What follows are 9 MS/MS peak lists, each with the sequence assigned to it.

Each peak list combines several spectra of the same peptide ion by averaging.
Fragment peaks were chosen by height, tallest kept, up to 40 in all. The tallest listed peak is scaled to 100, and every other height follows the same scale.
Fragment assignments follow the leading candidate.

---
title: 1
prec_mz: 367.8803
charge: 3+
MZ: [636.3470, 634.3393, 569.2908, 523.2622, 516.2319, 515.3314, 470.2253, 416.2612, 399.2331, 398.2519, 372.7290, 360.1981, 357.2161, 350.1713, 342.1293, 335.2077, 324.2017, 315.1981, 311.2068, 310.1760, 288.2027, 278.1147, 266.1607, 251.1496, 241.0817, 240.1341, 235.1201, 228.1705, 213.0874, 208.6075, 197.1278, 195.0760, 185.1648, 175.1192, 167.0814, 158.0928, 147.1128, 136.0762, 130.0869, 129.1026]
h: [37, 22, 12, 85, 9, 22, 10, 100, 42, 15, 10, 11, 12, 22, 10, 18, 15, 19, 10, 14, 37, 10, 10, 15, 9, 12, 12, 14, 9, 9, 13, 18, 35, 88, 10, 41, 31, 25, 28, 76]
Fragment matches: y1 +R (175.1192); y2 +L (288.2027); y3 +Q (416.2612); y4 +V (515.3314); b2 +VK (228.1705); b3 +E (357.2161); y1-NH3 (158.0928); y3-H2O (398.2519); y3-NH3 (399.2331); b4-NH3 2+ (235.1201); b5-H2O (569.2908)
Peptide matches:
#1 VKEETVQLR (very high, 99%)

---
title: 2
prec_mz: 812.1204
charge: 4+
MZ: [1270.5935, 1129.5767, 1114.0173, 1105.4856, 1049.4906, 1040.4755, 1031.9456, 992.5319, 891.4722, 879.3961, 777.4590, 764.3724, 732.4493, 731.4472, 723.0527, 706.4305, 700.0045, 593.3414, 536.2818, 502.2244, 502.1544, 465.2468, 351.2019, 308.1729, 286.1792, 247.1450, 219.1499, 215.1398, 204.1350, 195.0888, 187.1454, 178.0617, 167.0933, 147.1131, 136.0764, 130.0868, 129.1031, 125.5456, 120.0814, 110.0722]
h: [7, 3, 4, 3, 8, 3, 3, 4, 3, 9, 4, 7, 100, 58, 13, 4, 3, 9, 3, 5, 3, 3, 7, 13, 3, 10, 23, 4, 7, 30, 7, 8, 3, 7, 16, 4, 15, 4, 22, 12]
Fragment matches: y1 +K (147.1131); y2 +G (204.1350); y3 +F (351.2019); y4 +N (465.2468); y5 +A (536.2818); y7 +NN (764.3724); y8 +D (879.3961); b2 +VF (247.1450); y1-H2O (129.1031); y1-NH3 (130.0868); a2 (219.1499); immonium F (120.0814); immonium Y (136.0764)
Peptide matches:
#1 VFATYAKWDEKWGYDYTGNADNNANFGK (high, 90%)

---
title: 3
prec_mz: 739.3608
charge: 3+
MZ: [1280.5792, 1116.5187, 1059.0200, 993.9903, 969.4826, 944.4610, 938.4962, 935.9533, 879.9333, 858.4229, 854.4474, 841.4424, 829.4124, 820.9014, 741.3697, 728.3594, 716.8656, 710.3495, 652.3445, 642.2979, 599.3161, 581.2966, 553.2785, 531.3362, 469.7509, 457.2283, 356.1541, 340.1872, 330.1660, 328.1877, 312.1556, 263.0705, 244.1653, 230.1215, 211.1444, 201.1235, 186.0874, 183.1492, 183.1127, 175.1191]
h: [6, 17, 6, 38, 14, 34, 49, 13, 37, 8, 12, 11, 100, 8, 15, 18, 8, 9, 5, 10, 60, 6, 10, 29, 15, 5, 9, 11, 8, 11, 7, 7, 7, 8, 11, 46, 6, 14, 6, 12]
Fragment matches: y1 +R (175.1191); y4 +LSR (531.3362); y12 2+ (652.3445); y13 2+ +E (716.8656); y19 2+ (1059.0200); b3 +VEV (328.1877); b4 +E (457.2283); y15-H2O 2+ (820.9014); y17-H2O 2+ (935.9533); a2 (201.1235); internal VET-H2O (312.1556); internal VET (330.1660)
Peptide matches:
#1 VEVETPEEN[Deamidated]TGDVIGDLSRR (high, 90%)

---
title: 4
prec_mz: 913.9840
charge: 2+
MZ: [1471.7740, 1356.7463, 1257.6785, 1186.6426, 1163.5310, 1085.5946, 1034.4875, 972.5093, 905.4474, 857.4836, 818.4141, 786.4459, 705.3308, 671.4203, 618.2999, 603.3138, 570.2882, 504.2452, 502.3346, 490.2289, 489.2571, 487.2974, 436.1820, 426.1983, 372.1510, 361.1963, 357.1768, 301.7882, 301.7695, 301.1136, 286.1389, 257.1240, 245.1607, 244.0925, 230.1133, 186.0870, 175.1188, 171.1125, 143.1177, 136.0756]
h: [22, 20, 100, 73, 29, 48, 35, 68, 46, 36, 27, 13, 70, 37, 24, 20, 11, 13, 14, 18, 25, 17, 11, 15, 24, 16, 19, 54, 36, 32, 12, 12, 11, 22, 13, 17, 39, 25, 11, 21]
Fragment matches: y1 +R (175.1188); y4 +AQL (487.2974); y6 +AL (671.4203); y7 +D (786.4459); y8 +A (857.4836); y9 +D (972.5093); y10 +L (1085.5946); y11 +T (1186.6426); y12 +A (1257.6785); y13 +V (1356.7463); y14 +D (1471.7740); b2 +VA (171.1125); b6 (570.2882); a2 (143.1177); internal GQ (186.0870); internal QD (244.0925); internal AGQ (257.1240); internal DVA (286.1389); internal GQD (301.1136); internal AGQD (372.1510)
Peptide matches:
#1 VAGQDVATLDADALAQLR (very high, 99%)

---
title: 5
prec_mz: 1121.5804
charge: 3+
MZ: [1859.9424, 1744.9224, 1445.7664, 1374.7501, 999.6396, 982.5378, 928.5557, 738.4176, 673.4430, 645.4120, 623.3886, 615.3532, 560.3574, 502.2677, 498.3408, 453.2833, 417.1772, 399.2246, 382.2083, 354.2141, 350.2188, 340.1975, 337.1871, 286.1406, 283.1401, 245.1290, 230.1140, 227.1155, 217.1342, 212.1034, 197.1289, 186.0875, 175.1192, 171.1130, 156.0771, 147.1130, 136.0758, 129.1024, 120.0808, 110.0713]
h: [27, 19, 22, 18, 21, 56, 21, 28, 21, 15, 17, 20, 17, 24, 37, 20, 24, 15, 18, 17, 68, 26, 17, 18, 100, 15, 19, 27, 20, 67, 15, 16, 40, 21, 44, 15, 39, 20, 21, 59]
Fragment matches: y1 +H (156.0771); y2 +A (227.1155); y3 +L (340.1975); y4 +I (453.2833); y6 +GI (623.3886); y7 +N[Deamidated] (738.4176); y9 +PF (982.5378); b3 +VLH (350.2188); b5 +PL (560.3574); b6 +L (673.4430); b13 (1374.7501); b9-H2O (928.5557); internal GI (171.1130); internal TQ-H2O (212.1034); internal PF-CO (217.1342); internal TQ (230.1140); internal PF (245.1290); internal N[Deamidated]GI (286.1406); internal N[Deamidated]GII (399.2246); internal PFN[Deamidated]G (417.1772); immonium H (110.0713); immonium F (120.0808); immonium Y (136.0758)
Peptide matches:
#1 VLHPLLTATQEGNYN[Deamidated]GTEGISALPFN[Deamidated]GIILAH (high, 85%)

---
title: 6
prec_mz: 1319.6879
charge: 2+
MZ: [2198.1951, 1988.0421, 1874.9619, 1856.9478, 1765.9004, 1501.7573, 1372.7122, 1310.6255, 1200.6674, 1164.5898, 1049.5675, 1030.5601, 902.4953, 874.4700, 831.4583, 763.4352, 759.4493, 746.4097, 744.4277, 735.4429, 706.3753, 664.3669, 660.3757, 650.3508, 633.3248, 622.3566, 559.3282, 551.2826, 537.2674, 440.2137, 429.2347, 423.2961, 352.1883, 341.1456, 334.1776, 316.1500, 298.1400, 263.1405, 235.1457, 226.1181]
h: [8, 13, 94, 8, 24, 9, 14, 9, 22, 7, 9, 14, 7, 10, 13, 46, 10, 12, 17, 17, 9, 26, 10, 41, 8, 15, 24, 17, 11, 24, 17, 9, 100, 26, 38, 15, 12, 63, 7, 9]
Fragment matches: y5 (559.3282); y6 +T (660.3757); y7 +V (759.4493); y8 +D (874.4700); y10 +GV (1030.5601); y12 +GI (1200.6674); y14 +GD (1372.7122); y15 +E (1501.7573); y18 +PYI (1874.9619); y19 +I (1988.0421); y21 +PI (2198.1951); y18-H2O (1856.9478); b6-H2O (633.3248); b7-H2O (746.4097); internal DVT-H2O (298.1400); internal DVT (316.1500)
Peptide matches:
#1 VPEN[Deamidated]PIIPYIEGDGIGVDVTPAMLK (high, 90%)

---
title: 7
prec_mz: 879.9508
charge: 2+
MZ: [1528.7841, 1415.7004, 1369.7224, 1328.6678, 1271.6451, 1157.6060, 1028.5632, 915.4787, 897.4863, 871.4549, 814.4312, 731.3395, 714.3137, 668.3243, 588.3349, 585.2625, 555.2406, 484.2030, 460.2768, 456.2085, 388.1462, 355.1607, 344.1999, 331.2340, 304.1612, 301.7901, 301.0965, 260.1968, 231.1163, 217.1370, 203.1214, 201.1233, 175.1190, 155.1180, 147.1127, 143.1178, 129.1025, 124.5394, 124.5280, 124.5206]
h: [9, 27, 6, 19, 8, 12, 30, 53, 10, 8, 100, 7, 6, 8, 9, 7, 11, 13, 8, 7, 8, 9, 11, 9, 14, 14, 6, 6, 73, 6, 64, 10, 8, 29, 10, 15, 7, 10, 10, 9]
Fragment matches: y1 +K (147.1127); y2 +L (260.1968); y3 +A (331.2340); y4 +E (460.2768); y5 +Q (588.3349); y7 +PE (814.4312); y8 +T (915.4787); y9 +L (1028.5632); y10 +E (1157.6060); y11 +N (1271.6451); y12 +G (1328.6678); y13 +S (1415.7004); y14 +L (1528.7841); b2 +VM (231.1163); b3 +L (344.1999); b7 (731.3395); y1-H2O (129.1025); b7-NH3 (714.3137); a2 (203.1214); internal LS (201.1233); internal PEQ (355.1607); internal SGNE (388.1462); internal TPEQ (456.2085); internal PEQE (484.2030); internal PEQEA (555.2406); internal PEQEAL (668.3243)
Peptide matches:
#1 VMLSGNELTPEQEALK (very high, 99%)

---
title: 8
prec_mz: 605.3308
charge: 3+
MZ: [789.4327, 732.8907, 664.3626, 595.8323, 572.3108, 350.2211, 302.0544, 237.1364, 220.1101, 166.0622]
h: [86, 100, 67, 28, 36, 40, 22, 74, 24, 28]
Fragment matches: y11 2+ (595.8323); y12 2+ +H (664.3626); y13 2+ +H (732.8907); y14 2+ +L (789.4327); y15 3+ +H (572.3108); b2 +VH (237.1364); b3 +L (350.2211)
Peptide matches:
#1 VHLHHSSTGTRLELAR (high, 90%)

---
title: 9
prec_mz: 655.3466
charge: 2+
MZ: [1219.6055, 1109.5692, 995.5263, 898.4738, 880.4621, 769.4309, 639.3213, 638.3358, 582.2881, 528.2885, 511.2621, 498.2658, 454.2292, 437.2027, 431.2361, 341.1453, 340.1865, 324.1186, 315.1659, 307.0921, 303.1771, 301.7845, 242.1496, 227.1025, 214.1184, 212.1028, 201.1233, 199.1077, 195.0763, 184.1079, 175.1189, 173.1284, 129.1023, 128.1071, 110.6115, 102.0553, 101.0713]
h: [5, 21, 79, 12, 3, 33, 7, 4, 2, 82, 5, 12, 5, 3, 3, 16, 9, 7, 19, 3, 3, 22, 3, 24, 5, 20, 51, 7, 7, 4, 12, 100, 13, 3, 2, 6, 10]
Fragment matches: y1 +R (175.1189); y2 +Q (303.1771); y4 +GA (431.2361); y5 +P (528.2885); y7 +IQ (769.4309); y8 +E (898.4738); y9 +P (995.5263); y9 2+ (498.2658); y10 +N (1109.5692); b2 +TV (201.1233); b3 +N (315.1659); y5-NH3 (511.2621); y6-NH3 (639.3213); y8-H2O (880.4621); a2 (173.1284); internal NP-CO (184.1079); internal PE-CO (199.1077); internal NP (212.1028); internal VN (214.1184); internal PE (227.1025); internal IQ (242.1496); internal PEI (340.1865); internal NPE (341.1453); internal NPEI (454.2292); immonium Q (101.0713); immonium E (102.0553)
Peptide matches:
#1 TVNPEIQPGAQR (very high, 99%)

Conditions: Sample: Escherichia coli. Method used for fragmentation: HCD.